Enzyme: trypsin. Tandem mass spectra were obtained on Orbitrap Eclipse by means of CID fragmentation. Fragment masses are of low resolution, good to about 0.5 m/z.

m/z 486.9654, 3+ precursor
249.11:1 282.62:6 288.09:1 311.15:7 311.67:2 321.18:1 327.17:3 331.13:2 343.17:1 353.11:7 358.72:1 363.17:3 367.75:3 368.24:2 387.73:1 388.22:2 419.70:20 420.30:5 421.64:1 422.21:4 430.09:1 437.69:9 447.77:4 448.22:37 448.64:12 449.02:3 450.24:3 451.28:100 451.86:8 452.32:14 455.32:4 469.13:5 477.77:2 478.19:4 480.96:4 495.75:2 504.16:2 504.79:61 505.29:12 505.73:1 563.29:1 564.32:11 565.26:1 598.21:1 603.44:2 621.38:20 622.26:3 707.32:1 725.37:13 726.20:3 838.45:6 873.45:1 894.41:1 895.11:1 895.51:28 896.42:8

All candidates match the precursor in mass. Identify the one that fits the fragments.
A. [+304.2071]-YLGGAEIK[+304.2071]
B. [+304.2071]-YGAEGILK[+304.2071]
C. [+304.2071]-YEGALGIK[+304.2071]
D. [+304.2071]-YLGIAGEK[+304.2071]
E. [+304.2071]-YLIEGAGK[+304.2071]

It's C: [+304.2071]-YEGALGIK[+304.2071]. b and y ion matches: 4 for A, 6 for B, 9 for C, 1 for D and 1 for E.

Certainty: confident
Fragment ions: 451.28 y(1), 564.32 y(2), 621.38 y(3), 311.15 y(3)(2+), 367.75 y(4)(2+), 725.37 b(4), 363.17 b(4)(2+), 838.45 b(5), 419.70 b(5)(2+), 895.51 b(6), 448.22 b(6)(2+), 504.79 b(7)(2+), 603.44 y(3)-H2O, 565.26 y(2) iso1, 622.26 y(3) iso1, 726.20 b(4) iso1, 896.42 b(6) iso1